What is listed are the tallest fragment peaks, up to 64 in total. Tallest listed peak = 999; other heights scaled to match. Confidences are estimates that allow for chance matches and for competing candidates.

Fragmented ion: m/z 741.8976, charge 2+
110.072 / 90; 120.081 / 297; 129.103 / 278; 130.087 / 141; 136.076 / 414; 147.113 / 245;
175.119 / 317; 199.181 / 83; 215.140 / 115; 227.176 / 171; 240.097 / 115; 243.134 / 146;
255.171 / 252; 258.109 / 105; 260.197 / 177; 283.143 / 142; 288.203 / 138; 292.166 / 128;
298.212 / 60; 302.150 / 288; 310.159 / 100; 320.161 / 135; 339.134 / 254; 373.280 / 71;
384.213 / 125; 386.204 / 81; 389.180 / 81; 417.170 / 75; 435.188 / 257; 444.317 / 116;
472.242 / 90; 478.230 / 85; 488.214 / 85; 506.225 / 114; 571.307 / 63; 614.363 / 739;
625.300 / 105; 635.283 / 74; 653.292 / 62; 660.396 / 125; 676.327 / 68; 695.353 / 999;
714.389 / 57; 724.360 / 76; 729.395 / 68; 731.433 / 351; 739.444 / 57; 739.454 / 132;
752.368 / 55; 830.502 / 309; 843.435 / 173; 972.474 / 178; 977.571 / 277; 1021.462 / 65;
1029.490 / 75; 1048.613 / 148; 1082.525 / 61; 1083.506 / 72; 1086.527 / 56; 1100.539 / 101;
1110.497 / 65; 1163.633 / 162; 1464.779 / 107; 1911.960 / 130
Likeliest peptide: (+27.99)-KYDAFVASEALIK (70%); alternatively K(+27.99)YDAFVASEALIK (20%); alternatively another sequence or form (10%)
Localization is not certain.
Peaks accounted for for the leading candidate:
110.072 / 90 [?]; 120.081 / 297 [Imm-F]; 129.103 / 278 [a1]; 130.087 / 141 [y1-NH3]; 136.076 / 414 [Imm-Y]; 147.113 / 245 [y1];
175.119 / 317 [?]; 199.181 / 83 [int(LI-CO)]; 215.140 / 115 [?]; 227.176 / 171 [int(LI)]; 240.097 / 115 [?]; 243.134 / 146 [?];
255.171 / 252 [?]; 258.109 / 105 [?]; 260.197 / 177 [y2]; 283.143 / 142 [?]; 288.203 / 138 [?]; 292.166 / 128 [a2];
298.212 / 60 [int(ALI)]; 302.150 / 288 [b2-H2O]; 310.159 / 100 [?]; 320.161 / 135 [b2]; 339.134 / 254 [?]; 373.280 / 71 [y3];
384.213 / 125 [?]; 386.204 / 81 [?]; 389.180 / 81 [?]; 417.170 / 75 [b3-H2O]; 435.188 / 257 [b3]; 444.317 / 116 [y4];
472.242 / 90 [?]; 478.230 / 85 [a4]; 488.214 / 85 [b4-H2O]; 506.225 / 114 [b4]; 571.307 / 63 [?]; 614.363 / 739 [?];
625.300 / 105 [a5]; 635.283 / 74 [b5-H2O]; 653.292 / 62 [b5]; 660.396 / 125 [y6]; 676.327 / 68 [?]; 695.353 / 999 [?];
714.389 / 57 [?]; 724.360 / 76 [?]; 729.395 / 68 [?]; 731.433 / 351 [y7]; 739.444 / 57 [?]; 739.454 / 132 [?];
752.368 / 55 [b6]; 830.502 / 309 [y8]; 843.435 / 173 [?]; 972.474 / 178 [?]; 977.571 / 277 [y9]; 1021.462 / 65 [b9-H2O];
1029.490 / 75 [?]; 1048.613 / 148 [y10]; 1082.525 / 61 [?]; 1083.506 / 72 [?]; 1086.527 / 56 [?]; 1100.539 / 101 [?];
1110.497 / 65 [b10]; 1163.633 / 162 [y11]; 1464.779 / 107 [?]; 1911.960 / 130 [?]

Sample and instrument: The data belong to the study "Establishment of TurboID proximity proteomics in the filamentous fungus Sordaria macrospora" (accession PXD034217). The sample was obtained from Sordaria macrospora. Recorded for this sample: material: mycelium; medium: Sordaria Westergaard's medium with 50 nM biotin and 40 mg/L arginine; time: 4 days growth; treatment: biotin boost 10 µM, 30 min; extract: biotin affinity purification (Strep-Tactin). The proteins were cleaved with trypsin. The instrument used was Q Exactive HF. These are deconvoluted peaks, so an ion of higher charge, the precursor included, can appear at its 1+ m/z.